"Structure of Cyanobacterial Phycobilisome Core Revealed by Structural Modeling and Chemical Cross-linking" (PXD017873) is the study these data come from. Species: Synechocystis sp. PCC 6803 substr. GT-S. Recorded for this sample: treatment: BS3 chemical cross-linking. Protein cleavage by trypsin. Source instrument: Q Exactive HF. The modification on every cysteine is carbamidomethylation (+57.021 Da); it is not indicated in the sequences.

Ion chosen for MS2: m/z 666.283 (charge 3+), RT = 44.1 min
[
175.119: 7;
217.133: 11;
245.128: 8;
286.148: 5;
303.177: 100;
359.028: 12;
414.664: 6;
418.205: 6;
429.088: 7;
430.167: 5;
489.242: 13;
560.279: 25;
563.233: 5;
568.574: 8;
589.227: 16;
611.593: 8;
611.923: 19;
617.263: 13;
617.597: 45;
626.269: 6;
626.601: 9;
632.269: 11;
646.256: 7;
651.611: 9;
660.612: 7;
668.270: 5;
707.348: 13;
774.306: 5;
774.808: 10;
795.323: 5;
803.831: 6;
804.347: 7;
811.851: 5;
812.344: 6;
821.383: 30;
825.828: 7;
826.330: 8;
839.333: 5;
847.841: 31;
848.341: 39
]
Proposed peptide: unidentified
Observed mass: 1995.827 Da